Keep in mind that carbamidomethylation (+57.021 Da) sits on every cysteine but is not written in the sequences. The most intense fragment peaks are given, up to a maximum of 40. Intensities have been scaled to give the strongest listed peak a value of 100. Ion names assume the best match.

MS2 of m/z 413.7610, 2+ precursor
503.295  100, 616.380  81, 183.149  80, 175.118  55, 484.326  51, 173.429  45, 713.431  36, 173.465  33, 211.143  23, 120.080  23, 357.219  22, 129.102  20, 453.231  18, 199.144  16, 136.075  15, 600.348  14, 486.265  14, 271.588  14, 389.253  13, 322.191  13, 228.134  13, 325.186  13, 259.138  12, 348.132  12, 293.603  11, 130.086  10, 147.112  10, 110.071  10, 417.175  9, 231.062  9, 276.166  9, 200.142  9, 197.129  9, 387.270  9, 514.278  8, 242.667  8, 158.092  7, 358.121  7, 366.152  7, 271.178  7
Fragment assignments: 175.118 y1 +R, 276.166 y2 +T, 389.253 y3 +I, 503.295 y4 +N, 616.380 y5 +I, 713.431 y6 +P, 357.219 y6++, 211.143 b2 +LP, 158.092 y1-NH3, 259.138 y2-NH3, 486.265 y4-NH3, 183.149 a2, 228.134 IN internal, 325.186 PIN internal
Top candidate: LPINITR
Probability: 99%
Alternative assignments: none
Mods: none
Elemental formula: C37H67N11O10
Cleavages seen: 6 of 6
Order taken from the database: none

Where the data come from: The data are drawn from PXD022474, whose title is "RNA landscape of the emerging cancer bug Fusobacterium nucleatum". Sample organism: Fusobacterium nucleatum subsp. nucleatum ATCC 23726. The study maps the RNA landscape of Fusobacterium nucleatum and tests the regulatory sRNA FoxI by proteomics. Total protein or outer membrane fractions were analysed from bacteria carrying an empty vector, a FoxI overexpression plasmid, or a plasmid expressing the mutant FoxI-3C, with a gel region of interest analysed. Conditions of this sample: strain: ATCC 23726. The protease here was trypsin. MS instrument: Orbitrap Fusion | fragmentation: HCD.